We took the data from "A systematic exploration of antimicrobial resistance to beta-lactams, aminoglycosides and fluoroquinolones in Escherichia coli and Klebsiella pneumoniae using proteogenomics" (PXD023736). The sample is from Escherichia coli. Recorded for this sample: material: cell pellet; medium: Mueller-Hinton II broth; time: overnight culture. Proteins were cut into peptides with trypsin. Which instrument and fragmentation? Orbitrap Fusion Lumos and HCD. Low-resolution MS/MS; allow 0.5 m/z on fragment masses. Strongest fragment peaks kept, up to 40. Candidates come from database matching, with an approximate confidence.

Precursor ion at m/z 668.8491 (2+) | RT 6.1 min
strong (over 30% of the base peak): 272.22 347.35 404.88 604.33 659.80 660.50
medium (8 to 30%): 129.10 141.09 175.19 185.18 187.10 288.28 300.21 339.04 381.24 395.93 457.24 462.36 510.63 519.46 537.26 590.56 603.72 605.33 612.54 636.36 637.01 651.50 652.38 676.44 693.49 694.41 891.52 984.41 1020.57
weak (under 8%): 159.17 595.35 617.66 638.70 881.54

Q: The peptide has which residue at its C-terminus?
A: Arginine (R)

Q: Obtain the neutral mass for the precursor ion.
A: Applying (m/z − 1.00728) × 2 yields 1335.684 Da.

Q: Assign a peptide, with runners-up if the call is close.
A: LWNDDHKRPR, probability 99%

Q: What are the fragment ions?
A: 159.17 -> immonium W; 175.19 -> y1; 272.22 -> y2 or a2; 300.21 -> b2; 347.35 -> y5^2; 404.88 -> y6^2; 462.36 -> y7^2; 519.46 -> y8^2; 612.54 -> y9^2; 659.80 -> precursor-H2O^2; 676.44 -> y5-NH3; 693.49 -> y5; 694.41 -> y5 iso1; 881.54 -> a7; 891.52 -> b7-H2O; 1020.57 -> y8-NH3

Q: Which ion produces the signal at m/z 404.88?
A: The ion y6^2 gives the peak at m/z 404.88; it corresponds to the last 6 residues (DHKRPR), charge 2+.

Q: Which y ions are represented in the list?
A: y1, y5, y6, y7, y8 and y9.

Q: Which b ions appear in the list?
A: b2.

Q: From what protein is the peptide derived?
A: Methylglyoxal reductase DkgA (dkgA, Q46857), residues 77 to 86.